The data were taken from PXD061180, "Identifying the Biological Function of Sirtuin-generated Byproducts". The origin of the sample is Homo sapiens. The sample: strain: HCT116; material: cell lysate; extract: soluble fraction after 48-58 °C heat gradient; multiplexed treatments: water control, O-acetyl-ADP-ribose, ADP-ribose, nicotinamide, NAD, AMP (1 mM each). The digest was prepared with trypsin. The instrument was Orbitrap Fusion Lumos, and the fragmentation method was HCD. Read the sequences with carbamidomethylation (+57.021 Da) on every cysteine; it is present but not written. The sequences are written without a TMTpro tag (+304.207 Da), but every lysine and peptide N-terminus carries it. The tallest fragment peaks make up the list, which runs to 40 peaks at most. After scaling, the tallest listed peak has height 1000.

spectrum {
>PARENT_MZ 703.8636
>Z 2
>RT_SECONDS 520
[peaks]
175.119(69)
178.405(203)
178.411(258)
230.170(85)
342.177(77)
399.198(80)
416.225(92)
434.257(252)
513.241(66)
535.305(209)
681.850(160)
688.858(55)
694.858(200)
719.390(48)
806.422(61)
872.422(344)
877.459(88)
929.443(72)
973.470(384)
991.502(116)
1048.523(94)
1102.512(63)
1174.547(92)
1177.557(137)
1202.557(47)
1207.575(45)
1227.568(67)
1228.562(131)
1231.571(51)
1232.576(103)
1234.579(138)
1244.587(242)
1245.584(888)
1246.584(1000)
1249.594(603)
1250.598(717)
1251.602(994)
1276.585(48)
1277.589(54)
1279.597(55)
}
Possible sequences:
  ETPSSANGPSR	confident
PTMs: only the fixed ones; Calculated mass: 1405.7122 Da; Explained intensity: 26%; Bonds covered: 8 of 10; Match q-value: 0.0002; Protein: BAG family molecular chaperone regulator 3 (BAG3, O95817); Measured neutral mass: 1405.713 Da; Residues whose order the peaks leave open: P3-S4, P9-S10
Peak identities: 973.470 y(10), 872.422 y(9), 434.257 b(1), 535.305 b(2), 694.858 precursor-H2O++, 991.502 b(7), 1048.523 b(8), 416.225 y(4), 877.459 b(6), 399.198 y(4)-NH3, 342.177 y(3)-NH3, 175.119 y(1), 513.241 y(5)-NH3, 806.422 b(5), 719.390 b(4)